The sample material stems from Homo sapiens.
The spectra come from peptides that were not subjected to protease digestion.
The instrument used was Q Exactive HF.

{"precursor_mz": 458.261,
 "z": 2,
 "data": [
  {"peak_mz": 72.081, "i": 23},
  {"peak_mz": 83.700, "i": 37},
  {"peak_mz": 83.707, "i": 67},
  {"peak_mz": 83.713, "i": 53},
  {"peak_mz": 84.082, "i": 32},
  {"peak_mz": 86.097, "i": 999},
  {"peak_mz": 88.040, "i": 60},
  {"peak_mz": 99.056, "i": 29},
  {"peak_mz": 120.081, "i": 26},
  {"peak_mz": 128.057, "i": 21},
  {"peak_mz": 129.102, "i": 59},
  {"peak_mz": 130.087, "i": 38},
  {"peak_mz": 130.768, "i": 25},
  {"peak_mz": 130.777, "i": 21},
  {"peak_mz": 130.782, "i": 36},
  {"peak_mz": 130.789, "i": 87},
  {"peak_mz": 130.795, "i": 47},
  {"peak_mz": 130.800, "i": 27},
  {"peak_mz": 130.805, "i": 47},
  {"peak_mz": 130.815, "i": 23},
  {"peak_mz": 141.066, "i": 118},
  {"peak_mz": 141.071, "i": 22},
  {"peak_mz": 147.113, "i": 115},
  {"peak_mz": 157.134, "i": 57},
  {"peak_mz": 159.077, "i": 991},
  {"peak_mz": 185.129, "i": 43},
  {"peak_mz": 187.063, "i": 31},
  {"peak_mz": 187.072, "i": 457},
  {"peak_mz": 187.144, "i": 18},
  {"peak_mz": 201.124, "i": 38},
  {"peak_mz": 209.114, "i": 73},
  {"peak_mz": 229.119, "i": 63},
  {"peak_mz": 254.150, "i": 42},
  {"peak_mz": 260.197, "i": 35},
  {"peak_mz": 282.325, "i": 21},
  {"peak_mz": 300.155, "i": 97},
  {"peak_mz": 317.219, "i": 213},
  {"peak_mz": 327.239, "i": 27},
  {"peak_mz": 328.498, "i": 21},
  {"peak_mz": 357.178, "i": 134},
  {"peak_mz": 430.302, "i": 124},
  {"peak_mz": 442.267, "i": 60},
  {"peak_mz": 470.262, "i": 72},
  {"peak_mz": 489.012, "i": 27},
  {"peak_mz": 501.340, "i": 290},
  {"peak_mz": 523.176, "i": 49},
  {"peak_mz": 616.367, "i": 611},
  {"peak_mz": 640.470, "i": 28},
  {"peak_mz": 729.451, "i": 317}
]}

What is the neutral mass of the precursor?
By the relation M = (m/z − 1.00728) × 2, M is 914.507 Da.

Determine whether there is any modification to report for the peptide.
None to report.

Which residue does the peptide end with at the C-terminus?
Lysine [K].

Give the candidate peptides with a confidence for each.
  DALDALGLK - confident

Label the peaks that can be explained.
147.113 (y1), 260.197 (y2), 317.219 (y3), 430.302 (y4), 501.340 (y5), 616.367 (y6), 729.451 (y7), 187.072 (b2), 300.155 (b3), 129.102 (y1-H2O), 130.087 (y1-NH3), 88.040 (a1), 159.077 (a2), 157.134 (int(AL-CO)), 185.129 (int(AL)), 201.124 (int(LD-CO)), 229.119 (int(LD)), 357.178 (int(DALG)), 84.082 (imm. K-NH3), 86.097 (imm. L/I)

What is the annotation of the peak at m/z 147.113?
That's y1 at m/z 147.113, in other words the last residue (K), charge 1+.

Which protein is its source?
DNA-directed RNA polymerases I, II, and III subunit RPABC5 (POLR2L, P62875), residues 33 to 41.